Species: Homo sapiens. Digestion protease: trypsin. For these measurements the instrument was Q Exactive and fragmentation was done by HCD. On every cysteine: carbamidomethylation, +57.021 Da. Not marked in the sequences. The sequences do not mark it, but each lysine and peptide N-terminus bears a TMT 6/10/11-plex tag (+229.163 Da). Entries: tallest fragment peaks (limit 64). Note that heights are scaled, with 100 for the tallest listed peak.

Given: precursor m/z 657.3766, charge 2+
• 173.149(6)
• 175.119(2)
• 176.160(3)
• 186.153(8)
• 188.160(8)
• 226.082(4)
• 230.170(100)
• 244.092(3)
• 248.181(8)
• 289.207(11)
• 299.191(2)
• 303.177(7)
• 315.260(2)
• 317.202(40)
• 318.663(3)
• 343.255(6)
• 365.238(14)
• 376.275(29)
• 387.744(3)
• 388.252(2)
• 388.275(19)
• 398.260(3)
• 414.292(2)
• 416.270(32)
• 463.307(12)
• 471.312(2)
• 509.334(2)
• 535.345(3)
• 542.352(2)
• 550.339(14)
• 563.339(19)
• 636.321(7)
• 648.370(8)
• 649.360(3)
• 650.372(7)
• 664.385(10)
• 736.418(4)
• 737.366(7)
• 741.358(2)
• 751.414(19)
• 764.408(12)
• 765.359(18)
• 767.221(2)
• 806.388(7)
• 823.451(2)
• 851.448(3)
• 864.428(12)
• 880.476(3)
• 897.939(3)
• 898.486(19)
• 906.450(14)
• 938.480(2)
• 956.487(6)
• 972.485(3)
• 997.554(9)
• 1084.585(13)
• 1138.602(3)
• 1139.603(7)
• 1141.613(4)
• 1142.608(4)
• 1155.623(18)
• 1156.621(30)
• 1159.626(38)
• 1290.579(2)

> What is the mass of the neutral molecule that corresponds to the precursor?
By the relation M = (m/z − 1.00728) × 2, M is 1312.739 Da.

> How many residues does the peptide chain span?
Length: 8 residues.

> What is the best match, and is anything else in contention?
SVFSNSSK (99%)

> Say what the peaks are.
y1 376.275; y2 463.307; y3 550.339; y4 664.385; y5 751.414; y6 898.486; y7 997.554; b1 317.202; b2 416.270; b3 563.339; b4 650.372; b5 764.408; b6 851.448; b7 938.480; y6-H2O 880.476; b2-H2O 398.260; a1 289.207; a2 388.275; a3 535.345; a5 736.418; a6 823.451; parent-H2O++ 648.370; cleaved tag 230.170

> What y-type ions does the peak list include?
y1, y2, y3, y4, y5, y6 and y7.

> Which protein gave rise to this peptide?
Flavin-containing monooxygenase 3 (FMO3, P31513), residues 57 to 64.

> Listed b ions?
b1, b2, b3, b4, b5, b6 and b7.

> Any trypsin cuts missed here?
Missed cleavages: none.